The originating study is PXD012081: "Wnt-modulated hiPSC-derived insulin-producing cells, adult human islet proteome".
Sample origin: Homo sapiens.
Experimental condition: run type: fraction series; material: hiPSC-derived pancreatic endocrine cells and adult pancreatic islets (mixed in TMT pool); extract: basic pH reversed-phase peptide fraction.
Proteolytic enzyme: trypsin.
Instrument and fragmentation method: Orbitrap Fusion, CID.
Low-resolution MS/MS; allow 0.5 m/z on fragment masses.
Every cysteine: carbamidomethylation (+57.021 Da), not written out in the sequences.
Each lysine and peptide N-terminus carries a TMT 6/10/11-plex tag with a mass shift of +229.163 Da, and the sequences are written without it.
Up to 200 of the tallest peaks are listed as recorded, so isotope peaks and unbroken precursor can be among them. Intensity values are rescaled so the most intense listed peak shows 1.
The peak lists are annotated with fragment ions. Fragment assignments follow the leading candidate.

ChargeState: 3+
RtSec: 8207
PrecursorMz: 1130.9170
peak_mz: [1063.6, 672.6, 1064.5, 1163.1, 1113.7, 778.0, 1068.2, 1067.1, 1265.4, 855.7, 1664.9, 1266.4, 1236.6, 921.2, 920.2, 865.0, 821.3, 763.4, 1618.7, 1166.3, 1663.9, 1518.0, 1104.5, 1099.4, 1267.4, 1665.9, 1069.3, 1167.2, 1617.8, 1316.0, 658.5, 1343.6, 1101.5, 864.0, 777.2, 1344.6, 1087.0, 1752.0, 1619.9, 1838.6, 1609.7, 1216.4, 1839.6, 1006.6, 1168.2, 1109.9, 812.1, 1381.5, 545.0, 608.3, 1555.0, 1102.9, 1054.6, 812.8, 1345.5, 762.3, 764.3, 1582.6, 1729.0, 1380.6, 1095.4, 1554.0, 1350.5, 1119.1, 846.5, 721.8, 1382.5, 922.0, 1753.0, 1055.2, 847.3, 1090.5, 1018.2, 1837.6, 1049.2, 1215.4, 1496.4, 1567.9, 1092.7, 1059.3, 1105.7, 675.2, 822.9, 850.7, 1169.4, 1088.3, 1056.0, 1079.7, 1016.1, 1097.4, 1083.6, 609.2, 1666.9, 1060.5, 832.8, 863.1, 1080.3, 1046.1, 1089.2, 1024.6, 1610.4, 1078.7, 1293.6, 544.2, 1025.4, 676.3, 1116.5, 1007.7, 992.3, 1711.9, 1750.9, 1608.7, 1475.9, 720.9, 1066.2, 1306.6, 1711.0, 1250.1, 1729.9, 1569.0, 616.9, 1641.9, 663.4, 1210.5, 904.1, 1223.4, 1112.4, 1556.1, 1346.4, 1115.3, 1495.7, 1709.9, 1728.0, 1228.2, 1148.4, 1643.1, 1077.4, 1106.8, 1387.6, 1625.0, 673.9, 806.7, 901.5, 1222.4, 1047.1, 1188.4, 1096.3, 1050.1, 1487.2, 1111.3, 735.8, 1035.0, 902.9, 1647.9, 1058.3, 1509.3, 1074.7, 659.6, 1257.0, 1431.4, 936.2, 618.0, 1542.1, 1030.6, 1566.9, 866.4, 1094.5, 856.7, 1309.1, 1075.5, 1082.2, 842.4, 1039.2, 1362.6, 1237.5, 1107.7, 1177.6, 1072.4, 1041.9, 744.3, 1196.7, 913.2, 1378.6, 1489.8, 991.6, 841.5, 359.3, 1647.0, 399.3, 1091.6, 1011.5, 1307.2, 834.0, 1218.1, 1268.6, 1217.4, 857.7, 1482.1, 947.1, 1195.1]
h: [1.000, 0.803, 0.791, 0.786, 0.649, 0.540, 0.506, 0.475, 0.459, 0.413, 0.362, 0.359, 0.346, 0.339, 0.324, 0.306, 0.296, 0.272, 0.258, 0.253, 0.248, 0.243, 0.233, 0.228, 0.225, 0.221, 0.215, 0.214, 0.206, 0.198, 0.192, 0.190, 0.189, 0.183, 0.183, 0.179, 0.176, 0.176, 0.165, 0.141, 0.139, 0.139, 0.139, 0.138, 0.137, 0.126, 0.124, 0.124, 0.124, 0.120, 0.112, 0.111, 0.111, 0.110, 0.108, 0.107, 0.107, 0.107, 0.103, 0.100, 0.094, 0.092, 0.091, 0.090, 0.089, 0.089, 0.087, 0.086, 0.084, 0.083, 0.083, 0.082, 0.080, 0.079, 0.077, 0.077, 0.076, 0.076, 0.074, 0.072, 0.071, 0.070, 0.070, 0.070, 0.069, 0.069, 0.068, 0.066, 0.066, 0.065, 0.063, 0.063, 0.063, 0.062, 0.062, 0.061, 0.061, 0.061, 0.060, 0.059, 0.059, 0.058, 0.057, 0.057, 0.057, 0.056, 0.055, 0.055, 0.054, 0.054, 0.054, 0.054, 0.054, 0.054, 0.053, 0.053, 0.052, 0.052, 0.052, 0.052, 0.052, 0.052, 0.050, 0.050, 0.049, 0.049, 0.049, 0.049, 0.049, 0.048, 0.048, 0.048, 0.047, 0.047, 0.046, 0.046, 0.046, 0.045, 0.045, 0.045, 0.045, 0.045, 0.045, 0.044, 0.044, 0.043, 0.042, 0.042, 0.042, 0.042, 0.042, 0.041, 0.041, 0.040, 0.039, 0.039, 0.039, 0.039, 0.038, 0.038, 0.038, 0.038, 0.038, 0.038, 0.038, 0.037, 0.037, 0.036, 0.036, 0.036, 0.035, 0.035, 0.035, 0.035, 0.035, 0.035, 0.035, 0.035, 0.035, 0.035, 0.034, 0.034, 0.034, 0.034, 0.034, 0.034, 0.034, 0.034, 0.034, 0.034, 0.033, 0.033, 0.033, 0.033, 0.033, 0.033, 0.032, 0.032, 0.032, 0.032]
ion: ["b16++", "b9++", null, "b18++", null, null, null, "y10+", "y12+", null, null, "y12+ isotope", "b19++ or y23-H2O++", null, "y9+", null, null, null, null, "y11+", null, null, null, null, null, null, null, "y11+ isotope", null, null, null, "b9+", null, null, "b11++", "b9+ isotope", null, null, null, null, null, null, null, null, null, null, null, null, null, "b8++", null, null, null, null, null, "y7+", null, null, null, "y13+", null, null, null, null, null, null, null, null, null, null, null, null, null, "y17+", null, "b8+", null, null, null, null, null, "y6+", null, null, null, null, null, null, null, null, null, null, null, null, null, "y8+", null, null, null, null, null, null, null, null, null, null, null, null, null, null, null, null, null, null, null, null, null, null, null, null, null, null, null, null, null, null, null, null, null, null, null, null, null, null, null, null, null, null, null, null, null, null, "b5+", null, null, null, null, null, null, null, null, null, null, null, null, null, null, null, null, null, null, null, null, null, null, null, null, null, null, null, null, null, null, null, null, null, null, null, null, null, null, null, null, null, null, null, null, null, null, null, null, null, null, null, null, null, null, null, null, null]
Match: EGGAKGEQQPISSPWDVVFGTSGSEVQR
Match probability: 0.90
Mods: only the fixed ones
Calculated monoisotopic mass: 3389.7257 Da
Matched intensity: 27%
Protein: NHL repeat-containing protein 2 (NHLRC2, Q8NBF2)
Residues: 325-352
Taxon: Homo sapiens
Stretches of unproven order: E1-K5, G6-Q8, P10-I11, S12-W15, G23-R28